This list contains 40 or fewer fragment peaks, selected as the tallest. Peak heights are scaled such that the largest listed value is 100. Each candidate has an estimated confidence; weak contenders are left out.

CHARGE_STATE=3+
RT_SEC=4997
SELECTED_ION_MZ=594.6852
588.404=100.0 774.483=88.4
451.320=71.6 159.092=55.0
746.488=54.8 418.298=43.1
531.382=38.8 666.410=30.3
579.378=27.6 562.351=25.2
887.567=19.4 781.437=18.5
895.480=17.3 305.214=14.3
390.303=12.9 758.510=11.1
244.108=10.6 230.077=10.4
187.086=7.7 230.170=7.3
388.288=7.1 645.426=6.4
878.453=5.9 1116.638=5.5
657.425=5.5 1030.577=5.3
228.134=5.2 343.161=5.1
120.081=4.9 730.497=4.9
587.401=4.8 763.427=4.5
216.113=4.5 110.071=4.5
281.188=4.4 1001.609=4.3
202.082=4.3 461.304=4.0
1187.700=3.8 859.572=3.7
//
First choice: (+304.21)-LIGWLNDSQK(+304.21)
Match probability: 99%
Also possible: n/a
Modifications: a TMTpro tag on the N-terminus and a TMTpro tag on K10 | Explained intensity: 89% | Backbone bonds with an ion: 9 of 9 | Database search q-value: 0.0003 | Protein match: E3 ubiquitin-protein ligase listerin (Ltn1, F1M9Q3) | Protein positions: 698-707 | Species: Rattus norvegicus | Neutral mass: 1781.034 Da | Stretches of unproven order: none
Fragment matches: 451.320 y1, 579.378 y2, 666.410 y3, 781.437 y4, 895.480 y5, 418.298 b1, 531.382 b2, 588.404 b3, 774.483 b4, 887.567 b5, 1001.609 b6, 1116.638 b7, 562.351 y2-NH3, 763.427 y4-H2O, 878.453 y5-NH3, 390.303 a1, 746.488 a4, 859.572 a5, 202.082 ND-CO internal, 216.113 GW-CO internal, 228.134 LN internal, 230.077 ND internal, 244.108 GW internal, 343.161 LND internal, 159.092 Imm-W, 305.214 whole tag

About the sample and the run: The biological material was derived from Rattus norvegicus. Recorded for this sample: material: hippocampus; time: young adult (8 weeks old at start); tmt mix: ethanol gavage and water gavage rats; fraction: 19. The proteins were cleaved with trypsin. What were the spectra measured on? Q Exactive HF.